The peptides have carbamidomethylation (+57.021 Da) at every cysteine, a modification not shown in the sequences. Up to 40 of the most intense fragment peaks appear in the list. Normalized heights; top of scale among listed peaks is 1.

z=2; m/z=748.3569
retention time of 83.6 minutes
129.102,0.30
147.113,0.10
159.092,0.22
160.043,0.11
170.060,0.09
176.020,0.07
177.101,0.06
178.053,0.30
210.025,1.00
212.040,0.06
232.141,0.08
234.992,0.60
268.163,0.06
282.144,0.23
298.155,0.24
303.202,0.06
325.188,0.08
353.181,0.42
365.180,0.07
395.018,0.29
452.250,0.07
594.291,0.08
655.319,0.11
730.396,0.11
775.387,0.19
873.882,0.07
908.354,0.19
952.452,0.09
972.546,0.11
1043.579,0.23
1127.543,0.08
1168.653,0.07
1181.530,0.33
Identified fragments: 147.113: y1 +K | 365.180: y3 +MS | 594.291: y5 +TQ | 952.452: y9 | 1181.530: y11 +ND | 655.319: y12 2+ +K | 129.102: y1-H2O | 298.155: b2-NH3 | 159.092: imm W
Assignment: WKNDGGMLTQMSK [0.99]
Modifications: none; Calculated monoisotopic mass: 1494.6959 Da; Mass error: +2.2 ppm; Backbone bonds with an ion: 6 of 12; Taxon: Pseudomonas aeruginosa; Measured neutral mass: 1494.699 Da; Stretches of unproven order: N3-D4, G5-L8, T9-Q10, M11-S12

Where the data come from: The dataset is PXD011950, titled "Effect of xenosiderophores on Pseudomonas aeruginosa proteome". The sample analysed here came from Pseudomonas aeruginosa PAO1. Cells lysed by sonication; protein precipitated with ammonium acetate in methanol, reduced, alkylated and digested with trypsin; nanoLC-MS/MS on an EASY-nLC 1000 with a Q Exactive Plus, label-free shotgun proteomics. Sample details: strain: PAO1; material: cell lysate; medium: iron-starvation medium. The digestion used trypsin.